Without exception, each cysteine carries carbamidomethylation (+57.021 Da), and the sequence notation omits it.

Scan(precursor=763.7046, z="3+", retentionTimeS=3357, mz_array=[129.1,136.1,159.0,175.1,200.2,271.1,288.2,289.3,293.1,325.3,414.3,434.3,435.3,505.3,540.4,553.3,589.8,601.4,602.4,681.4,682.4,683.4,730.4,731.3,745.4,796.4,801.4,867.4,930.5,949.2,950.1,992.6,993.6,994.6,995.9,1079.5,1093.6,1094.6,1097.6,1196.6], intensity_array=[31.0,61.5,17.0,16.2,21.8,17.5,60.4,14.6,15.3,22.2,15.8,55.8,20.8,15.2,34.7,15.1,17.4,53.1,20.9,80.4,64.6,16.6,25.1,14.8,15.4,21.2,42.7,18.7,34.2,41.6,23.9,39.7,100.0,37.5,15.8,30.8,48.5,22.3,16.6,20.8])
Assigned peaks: 175.1 y1 +R, 288.2 y2 +I, 601.4 y5 +PTD, 730.4 y6 +E, 801.4 y7 +A, 930.5 y8 +E, 1093.6 y9 +Y, 553.3 b5, 796.4 b7 +EN, 867.4 b8 +A, 434.3 b8^2, 1097.6 b10 +ET, 1196.6 b11 +V, 325.3 b3-H2O, 1079.5 b10-H2O, 540.4 b10-H2O^2, 589.8 b11-H2O^2, 992.6 b18-H2O^2, 129.1 a1, 136.1 Y immonium, 602.4 y5 iso1, 731.3 y6 iso1, 1094.6 y9 iso1
First choice: RGEPLENAETVYEAEPTDIR, probability 99%
Chemical formula: C97H153N27O37
Monoisotopic mass: 2288.0921 Da
Share of listed intensity explained: 58%
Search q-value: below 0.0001
Precursor neutral mass: 2288.092 Da

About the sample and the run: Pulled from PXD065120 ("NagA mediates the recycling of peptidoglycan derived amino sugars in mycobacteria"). The sample is from Mycolicibacterium smegmatis. Experimental condition: material: whole cells; medium: Middlebrook 7H9; time: mid-exponential phase (OD600 0.8); genotype: nagA deletion mutant. Digestion: trypsin. The instrument used was Orbitrap Fusion. Fragments were measured at unit resolution, so match them within 0.5 m/z.